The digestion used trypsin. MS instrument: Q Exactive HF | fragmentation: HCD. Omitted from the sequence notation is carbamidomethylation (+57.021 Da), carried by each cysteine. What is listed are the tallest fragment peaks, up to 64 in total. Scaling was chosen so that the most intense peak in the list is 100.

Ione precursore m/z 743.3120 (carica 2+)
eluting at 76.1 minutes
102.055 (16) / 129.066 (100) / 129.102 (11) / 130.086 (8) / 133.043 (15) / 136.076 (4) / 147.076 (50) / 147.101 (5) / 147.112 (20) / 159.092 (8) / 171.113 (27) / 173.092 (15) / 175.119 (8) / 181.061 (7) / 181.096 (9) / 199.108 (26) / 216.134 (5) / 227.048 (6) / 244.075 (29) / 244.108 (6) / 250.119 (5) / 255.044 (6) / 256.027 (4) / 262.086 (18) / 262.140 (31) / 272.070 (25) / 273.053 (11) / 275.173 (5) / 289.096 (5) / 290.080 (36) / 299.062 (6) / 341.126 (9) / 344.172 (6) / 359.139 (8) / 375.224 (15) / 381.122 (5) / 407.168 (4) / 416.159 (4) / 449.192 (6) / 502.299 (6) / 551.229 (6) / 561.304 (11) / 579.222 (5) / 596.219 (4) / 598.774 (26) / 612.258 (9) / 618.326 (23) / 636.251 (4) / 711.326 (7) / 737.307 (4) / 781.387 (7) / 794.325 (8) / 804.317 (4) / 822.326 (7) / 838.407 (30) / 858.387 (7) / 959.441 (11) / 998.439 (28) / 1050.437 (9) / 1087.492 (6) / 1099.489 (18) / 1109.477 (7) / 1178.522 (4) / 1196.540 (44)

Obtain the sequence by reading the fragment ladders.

Precursor neutral mass is 1484.609 Da (m/z 743.3120, charge state 2+).

With water plus a proton (19.018) as the starting point, the y ladder from the C-terminus reads:
y1 147.112: +128.094 = K
y2 262.140: +115.028 = D
y3 375.224: +113.084 = L/I
y4 561.304: +186.080 = W
y5 618.326: +57.022 = G
y6 781.387: +163.061 = Y
y7 838.407: +57.020 = G
y8 998.439: +160.032 = C(+57.02)
y9 1099.489: +101.050 = T
y10 1196.540: +97.051 = P
Final y -> MH+: 289.08 = a gap, perhaps C(+57.02) + E

These singly charged ions give only part of the sequence: <289.08>PTCGYGWLDK. I and L are not distinguished.

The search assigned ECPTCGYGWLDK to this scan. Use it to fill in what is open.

The gap of 289.08 is EC[+57.0215], calculated 289.073.
Total: 1484.606 Da calculated, 1484.609 Da from the precursor.

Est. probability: 0.99
Peak assignments: 102.055 (a1), 129.102 (y1-H2O), 130.086 (y1-NH3), 133.043 (Imm-C(cam)), 136.076 (Imm-Y), 147.112 (y1), 159.092 (Imm-W), 171.113 (internal-PT-CO), 181.096 (internal-PT-H2O), 199.108 (internal-PT), 244.108 (internal-GW), 262.086 (a2), 262.140 (y2), 272.070 (b2-H2O), 290.080 (b2), 359.139 (a3), 375.224 (y3), 381.122 (internal-CGY), 407.168 (internal-YGW), 416.159 (internal-PTCG), 561.304 (y4), 579.222 (internal-PTCGY), 598.774 (y10²⁺), 618.326 (y5), 781.387 (y6), 838.407 (y7), 998.439 (y8), 1099.489 (y9), 1178.522 (y10-H2O), 1196.540 (y10)